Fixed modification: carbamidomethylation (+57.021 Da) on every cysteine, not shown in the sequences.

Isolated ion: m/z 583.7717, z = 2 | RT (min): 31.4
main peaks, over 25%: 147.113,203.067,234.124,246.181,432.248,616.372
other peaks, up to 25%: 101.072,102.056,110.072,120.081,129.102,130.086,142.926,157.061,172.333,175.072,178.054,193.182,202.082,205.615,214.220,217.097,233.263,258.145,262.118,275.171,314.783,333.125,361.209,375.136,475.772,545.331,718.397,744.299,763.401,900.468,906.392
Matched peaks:
147.113: y(1) +K
246.181: y(2) +V
361.209: y(3) +D
432.248: y(4) +A
545.331: y(5) +I
616.372: y(6) +A
763.401: y(7) +M[Oxidation]
203.067: b(2) +SD
129.102: y(1)-H2O
130.086: y(1)-NH3
175.072: a(2)
202.082: internal-SN
333.125: internal-NM[Oxidation]A
Top hit: SDSNM[Oxidation]AIADVK
Probability: 99%
Monoisotopic mass: 1165.5285 Da
Precursor mass error: +0.3 ppm
Share of listed intensity explained: 63%
Bonds covered: 8 of 10
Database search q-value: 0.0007
Source protein: Alpha-2-macroglobulin-P (A2m, Q6GQT1)
Position in protein: 1374-1384
Order not shown by the fragments: S1-D2, S3-N4

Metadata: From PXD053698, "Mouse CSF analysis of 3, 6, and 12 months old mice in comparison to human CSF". Species listed for the study: Homo sapiens and Mus musculus. Recorded for this sample: material: cerebrospinal fluid. Proteins were subjected to digestion with trypsin. Acquisition details: instrument Q Exactive, fragmentation HCD.